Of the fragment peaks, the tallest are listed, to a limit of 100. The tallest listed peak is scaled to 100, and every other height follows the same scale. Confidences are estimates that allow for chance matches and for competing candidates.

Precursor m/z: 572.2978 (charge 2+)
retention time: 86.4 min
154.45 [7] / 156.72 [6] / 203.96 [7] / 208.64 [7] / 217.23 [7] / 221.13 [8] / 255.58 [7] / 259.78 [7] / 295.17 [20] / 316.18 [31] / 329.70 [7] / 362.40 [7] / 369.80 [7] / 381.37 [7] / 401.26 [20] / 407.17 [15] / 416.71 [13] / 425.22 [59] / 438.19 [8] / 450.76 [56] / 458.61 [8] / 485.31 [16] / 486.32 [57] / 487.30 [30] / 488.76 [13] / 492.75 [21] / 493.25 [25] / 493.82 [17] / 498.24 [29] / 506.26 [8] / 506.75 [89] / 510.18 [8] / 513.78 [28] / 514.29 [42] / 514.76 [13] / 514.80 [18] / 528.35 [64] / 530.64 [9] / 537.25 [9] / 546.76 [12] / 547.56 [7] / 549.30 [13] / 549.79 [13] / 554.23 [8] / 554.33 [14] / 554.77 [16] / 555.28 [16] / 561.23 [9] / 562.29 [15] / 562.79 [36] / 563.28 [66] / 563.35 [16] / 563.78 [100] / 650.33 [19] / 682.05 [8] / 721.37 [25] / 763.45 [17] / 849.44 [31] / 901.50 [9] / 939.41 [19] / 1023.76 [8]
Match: NEHRIAQYL
Match confidence: 99%
Modified residues: none | Chemical formula: C50H78N16O15 | Error: -1.9 ppm | Bonds covered: 7 of 8 | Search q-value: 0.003 | Protein's organism: Homo sapiens | Precursor neutral mass: 1142.581 Da | Order taken from the database: N1-E2
Annotation: [(295.17, "y2"), (763.45, "y6"), (450.76, "y7^2"), (537.25, "b4"), (650.33, "b5"), (721.37, "b6"), (849.44, "b7"), (425.22, "b7^2"), (506.75, "b8^2"), (506.26, "y8-H2O^2"), (416.71, "b7-NH3^2"), (498.24, "b8-NH3^2"), (563.78, "prec-NH3^2")]

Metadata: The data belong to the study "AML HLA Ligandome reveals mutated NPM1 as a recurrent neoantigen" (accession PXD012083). The sample under study is from Homo sapiens. The sample: material: peripheral blood mononuclear cells; clinical group: acute myeloid leukemia; extract: HLA-bound peptides (immunoprecipitation). Digestion: none; peptides measured without protease treatment. Note that fragmentation was by CID.